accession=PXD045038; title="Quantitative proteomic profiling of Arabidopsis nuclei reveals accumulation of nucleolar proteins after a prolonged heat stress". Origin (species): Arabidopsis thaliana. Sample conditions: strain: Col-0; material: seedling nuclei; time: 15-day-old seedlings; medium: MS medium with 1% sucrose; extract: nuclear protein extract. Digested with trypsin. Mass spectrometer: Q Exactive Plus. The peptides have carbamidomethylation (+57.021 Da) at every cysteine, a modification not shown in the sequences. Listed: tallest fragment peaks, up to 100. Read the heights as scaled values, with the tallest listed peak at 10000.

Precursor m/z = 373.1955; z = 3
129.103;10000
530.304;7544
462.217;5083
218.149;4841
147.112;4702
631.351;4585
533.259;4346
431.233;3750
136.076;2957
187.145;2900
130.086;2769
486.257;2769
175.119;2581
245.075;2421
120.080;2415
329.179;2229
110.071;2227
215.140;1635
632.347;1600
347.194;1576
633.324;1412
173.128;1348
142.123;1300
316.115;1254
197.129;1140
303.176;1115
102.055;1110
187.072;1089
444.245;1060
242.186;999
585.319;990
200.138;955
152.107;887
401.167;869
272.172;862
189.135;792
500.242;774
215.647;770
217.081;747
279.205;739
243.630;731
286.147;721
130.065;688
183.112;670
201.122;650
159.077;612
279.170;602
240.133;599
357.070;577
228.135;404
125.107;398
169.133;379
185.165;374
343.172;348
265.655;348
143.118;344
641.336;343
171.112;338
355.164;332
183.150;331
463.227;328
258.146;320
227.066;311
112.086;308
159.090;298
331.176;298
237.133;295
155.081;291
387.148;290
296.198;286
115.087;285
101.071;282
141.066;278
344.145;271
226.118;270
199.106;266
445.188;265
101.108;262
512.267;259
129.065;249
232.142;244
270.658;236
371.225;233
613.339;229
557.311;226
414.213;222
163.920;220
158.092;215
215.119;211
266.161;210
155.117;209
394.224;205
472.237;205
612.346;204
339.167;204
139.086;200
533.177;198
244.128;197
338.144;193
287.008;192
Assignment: LKEDVADEAK - secure, 99%
Modifications: none; Calculated monoisotopic mass: 1116.5663 Da; Precursor mass error: -1.4 ppm; Bond coverage: 8 of 9; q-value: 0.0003; Neutral mass: 1116.565 Da; Order taken from the database: L1-K2
Matched peaks:
m/z 129.10: y1-H2O
m/z 462.22: y4
m/z 218.15: y2
m/z 147.11: y1
m/z 533.26: y5
m/z 130.09: y1-NH3
m/z 486.26: b4
m/z 329.18: y3-H2O
m/z 347.19: y3
m/z 316.12: int. ADE
m/z 102.06: imm(E)
m/z 242.19: b2
m/z 585.32: b5
m/z 200.14: y2-H2O
m/z 401.17: int. DVAD
m/z 243.63: b4(2+)
m/z 201.12: y2-NH3
m/z 387.15: int. ADEA
m/z 344.15: int. EDV
m/z 445.19: y4-NH3
m/z 101.11: imm(K)
m/z 371.23: b3
m/z 472.24: int. KEDV